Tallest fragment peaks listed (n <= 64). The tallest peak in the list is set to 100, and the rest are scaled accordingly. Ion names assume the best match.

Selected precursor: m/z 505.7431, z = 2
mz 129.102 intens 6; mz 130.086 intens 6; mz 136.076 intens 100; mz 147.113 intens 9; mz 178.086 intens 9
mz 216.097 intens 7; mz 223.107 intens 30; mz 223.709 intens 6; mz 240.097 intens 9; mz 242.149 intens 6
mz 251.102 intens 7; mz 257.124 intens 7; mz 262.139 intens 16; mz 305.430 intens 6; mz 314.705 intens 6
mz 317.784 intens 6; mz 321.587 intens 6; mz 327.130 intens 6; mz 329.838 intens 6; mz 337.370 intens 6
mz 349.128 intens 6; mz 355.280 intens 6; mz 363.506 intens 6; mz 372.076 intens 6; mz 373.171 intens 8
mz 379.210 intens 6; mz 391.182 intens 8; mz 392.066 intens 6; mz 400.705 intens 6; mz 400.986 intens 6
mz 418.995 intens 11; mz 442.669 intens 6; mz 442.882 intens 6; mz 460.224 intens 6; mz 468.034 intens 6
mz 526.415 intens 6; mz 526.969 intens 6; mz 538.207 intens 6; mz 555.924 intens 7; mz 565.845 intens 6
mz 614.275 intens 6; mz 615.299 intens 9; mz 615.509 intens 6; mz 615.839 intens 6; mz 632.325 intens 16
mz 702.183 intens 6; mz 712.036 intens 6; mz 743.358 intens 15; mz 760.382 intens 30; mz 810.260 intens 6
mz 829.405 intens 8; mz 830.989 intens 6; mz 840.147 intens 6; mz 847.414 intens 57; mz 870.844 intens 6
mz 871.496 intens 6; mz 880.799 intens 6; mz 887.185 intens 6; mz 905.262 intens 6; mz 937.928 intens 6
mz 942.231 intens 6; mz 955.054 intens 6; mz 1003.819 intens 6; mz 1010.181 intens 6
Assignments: {"y1-H2O+": 129.102, "y1-NH3+": 130.086, "imm. Y": 136.076, "y1+": 147.113, "SQ internal": 216.097, "a2+": 223.107, "QL internal": 242.149, "b2+": 251.102, "QQ internal": 257.124, "y2+": 262.139, "y3-H2O+": 373.171, "y3+": 391.182, "y5-NH3+": 615.299, "y5+": 632.325, "y6-NH3+": 743.358, "y6+": 760.382, "y7-H2O+": 829.405, "y7+": 847.414}
Possible peptides:
1) YSQQLEDK (confident)
Calculated mass: 1009.4716 Da | Bonds covered: 6 of 7 | Protein match: Queuosine 5'-phosphate N-glycosylase/hydrolase (CHLRE_07g344150v5, A0A2K3DKT0) | Species: Chlamydomonas reinhardtii | Order not fixed by the main ion series: Q4-L5

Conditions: Material from Chlamydomonas reinhardtii was analysed. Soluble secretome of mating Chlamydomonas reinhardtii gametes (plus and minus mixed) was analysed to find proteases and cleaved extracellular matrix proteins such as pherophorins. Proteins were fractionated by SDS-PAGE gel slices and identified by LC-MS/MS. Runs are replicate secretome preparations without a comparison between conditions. The sample: material: soluble secretome of mating gametes; extract: SDS-PAGE gel slice, tryptic digest. Protease used: trypsin. Instrument for these spectra: Orbitrap Fusion.